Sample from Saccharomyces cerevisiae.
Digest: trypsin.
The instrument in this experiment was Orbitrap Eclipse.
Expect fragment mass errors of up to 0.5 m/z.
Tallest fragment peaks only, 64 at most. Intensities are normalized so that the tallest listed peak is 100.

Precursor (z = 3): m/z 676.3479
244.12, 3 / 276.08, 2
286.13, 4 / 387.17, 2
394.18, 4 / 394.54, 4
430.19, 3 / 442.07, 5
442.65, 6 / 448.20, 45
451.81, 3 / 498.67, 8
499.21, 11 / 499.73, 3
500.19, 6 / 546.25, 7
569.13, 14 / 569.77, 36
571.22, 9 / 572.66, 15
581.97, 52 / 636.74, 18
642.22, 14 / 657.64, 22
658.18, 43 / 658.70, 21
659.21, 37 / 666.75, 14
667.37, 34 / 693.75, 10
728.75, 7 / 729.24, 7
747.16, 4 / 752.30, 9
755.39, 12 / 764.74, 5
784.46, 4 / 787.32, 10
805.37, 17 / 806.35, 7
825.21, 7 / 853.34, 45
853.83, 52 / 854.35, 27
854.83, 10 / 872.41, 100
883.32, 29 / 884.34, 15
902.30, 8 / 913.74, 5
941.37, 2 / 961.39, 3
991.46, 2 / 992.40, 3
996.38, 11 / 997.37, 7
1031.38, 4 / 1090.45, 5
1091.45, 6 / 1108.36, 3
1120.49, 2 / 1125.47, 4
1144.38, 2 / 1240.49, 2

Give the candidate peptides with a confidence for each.
1. LSDALAALQIEDPSADELR, 99%

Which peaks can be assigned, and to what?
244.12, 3 ? / 276.08, 2 ?
286.13, 4 ? / 387.17, 2 b4
394.18, 4 y7++ / 394.54, 4 ?
430.19, 3 ? / 442.07, 5 b9++
442.65, 6 ? / 448.20, 45 ?
451.81, 3 y8++ / 498.67, 8 ?
499.21, 11 b10++ / 499.73, 3 ?
500.19, 6 ? / 546.25, 7 ?
569.13, 14 ? / 569.77, 36 ?
571.22, 9 b6 / 572.66, 15 y10++
581.97, 52 ? / 636.74, 18 y11++
642.22, 14 b7 / 657.64, 22 ?
658.18, 43 ? / 658.70, 21 ?
659.21, 37 ? / 666.75, 14 ?
667.37, 34 ? / 693.75, 10 y12++
728.75, 7 y13++ / 729.24, 7 ?
747.16, 4 ? / 752.30, 9 ?
755.39, 12 b8 / 764.74, 5 ?
784.46, 4 ? / 787.32, 10 y7
805.37, 17 ? / 806.35, 7 ?
825.21, 7 ? / 853.34, 45 ?
853.83, 52 ? / 854.35, 27 ?
854.83, 10 ? / 872.41, 100 ?
883.32, 29 b9 / 884.34, 15 b9 iso1
902.30, 8 y8 / 913.74, 5 ?
941.37, 2 ? / 961.39, 3 ?
991.46, 2 ? / 992.40, 3 ?
996.38, 11 b10 / 997.37, 7 b10 iso1
1031.38, 4 y9 / 1090.45, 5 ?
1091.45, 6 ? / 1108.36, 3 ?
1120.49, 2 ? / 1125.47, 4 b11
1144.38, 2 y10 / 1240.49, 2 b12

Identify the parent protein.
Ribosome-associated molecular chaperone SSB2 (SSB2, P40150), residues 578 to 596 (not unique: other genes encoding it, 1).